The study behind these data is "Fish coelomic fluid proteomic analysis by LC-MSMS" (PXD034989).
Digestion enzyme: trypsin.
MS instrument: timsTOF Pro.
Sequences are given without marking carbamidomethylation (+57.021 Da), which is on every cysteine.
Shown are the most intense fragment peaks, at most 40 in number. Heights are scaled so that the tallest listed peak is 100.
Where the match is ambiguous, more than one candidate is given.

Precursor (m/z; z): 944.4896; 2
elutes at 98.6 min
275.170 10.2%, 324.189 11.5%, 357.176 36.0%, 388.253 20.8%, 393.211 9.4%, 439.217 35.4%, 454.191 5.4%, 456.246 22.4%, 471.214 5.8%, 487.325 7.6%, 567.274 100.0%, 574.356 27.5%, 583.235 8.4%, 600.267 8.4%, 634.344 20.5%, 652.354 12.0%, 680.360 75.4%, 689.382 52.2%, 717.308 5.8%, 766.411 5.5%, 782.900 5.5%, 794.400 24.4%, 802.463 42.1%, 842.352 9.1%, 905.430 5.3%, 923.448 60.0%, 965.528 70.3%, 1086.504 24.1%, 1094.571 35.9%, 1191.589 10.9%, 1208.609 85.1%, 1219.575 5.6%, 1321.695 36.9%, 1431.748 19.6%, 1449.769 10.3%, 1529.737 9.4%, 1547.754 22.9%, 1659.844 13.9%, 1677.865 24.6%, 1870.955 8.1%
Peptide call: (pyro)-QVIDQLNEYLDSVIQK (confidence 99%)
Mods: cyclisation to pyroglutamate on the N-terminus
Calculated monoisotopic mass: 1886.9626 Da
Intensity explained: 90%
Bond coverage: 13 of 15
Neutral mass: 1886.965 Da
Stretches of unproven order: Q1-V2, Q15-K16
Peak labels:
* 275.170 = y2
* 324.189 = b3
* 357.176 = int(IDQ)
* 388.253 = y3
* 439.217 = b4
* 456.246 = int(VIDQ)
* 487.325 = y4
* 567.274 = b5
* 574.356 = y5
* 652.354 = y11-H2O²⁺
* 680.360 = b6
* 689.382 = y6
* 766.411 = a7
* 782.900 = y13²⁺
* 794.400 = b7
* 802.463 = y7
* 905.430 = b8-H2O
* 923.448 = b8
* 965.528 = y8
* 1086.504 = b9
* 1094.571 = y9
* 1191.589 = y10-NH3
* 1208.609 = y10
* 1321.695 = y11
* 1431.748 = y12-H2O
* 1449.769 = y12
* 1547.754 = y13-NH3
* 1659.844 = y14-H2O
* 1677.865 = y14